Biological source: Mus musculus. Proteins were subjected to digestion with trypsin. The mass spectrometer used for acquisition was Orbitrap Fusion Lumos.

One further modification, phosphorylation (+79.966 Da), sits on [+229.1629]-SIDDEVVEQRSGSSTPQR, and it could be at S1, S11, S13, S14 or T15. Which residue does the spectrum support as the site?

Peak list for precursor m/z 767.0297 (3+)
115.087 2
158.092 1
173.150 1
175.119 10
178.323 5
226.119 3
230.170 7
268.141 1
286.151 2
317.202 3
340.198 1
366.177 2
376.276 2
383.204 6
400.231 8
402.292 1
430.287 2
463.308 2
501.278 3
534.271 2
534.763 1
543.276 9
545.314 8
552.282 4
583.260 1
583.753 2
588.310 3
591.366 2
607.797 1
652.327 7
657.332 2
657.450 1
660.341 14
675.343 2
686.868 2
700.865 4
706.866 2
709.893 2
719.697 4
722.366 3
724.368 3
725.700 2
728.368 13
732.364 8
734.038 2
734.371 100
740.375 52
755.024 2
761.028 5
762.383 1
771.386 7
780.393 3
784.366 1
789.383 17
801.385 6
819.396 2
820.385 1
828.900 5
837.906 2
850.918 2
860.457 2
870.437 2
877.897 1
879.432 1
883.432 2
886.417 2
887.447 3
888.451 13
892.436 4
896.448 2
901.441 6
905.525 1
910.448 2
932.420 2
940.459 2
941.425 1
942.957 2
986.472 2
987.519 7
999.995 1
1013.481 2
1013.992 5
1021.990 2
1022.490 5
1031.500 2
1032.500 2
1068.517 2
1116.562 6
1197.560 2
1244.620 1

y6 at 675.343, y7 at 732.364 and b11^2 at 784.366: consistent with S11, not with S13. Looking at y5 at 588.310, y6 at 675.343 and y7 at 732.364, the match is with S11, not with S14. Looking at y4 at 501.278, y5 at 588.310 and y7 at 732.364, the match is with S11, not with T15. The modification sits at S11, so the peptide is [+229.1629]-SIDDEVVEQRS[+79.9663]GSSTPQR.

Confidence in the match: very strong, 99%
Peak annotations:
y1 175.119
y3 400.231
y4 501.278
y5 588.310
y6 675.343
y7 732.364
y15^2 877.897
b1 317.202
b2 430.287
b3 545.314
b4 660.341
b5 789.383
b6 888.451
b7 987.519
b8 1116.562
b9 1244.620
b10^2 700.865
b11^2 784.366
y1-NH3 158.092
y2-NH3 286.151
y3-NH3 383.204
y6-H2O 657.332
y8-H3PO4 801.385
y10-H3PO4^2 543.276
y10-H2O^2 583.260
y10-NH3^2 583.753
y11-H3PO4^2 607.797
y13-H3PO4^2 706.866
y15-H3PO4^2 828.900
y16-H3PO4^2 886.417
y17-H3PO4^2 942.957
b6-H2O 870.437
b14-H3PO4^2 850.918
b15-H3PO4^2 901.441
b15-H2O^2 941.425
b17-H3PO4^2 1013.992
a2 402.292
a6 860.457
p-H3PO4^3 734.371
p-H2O^3 761.028
int PQ 226.119
intact tag 230.170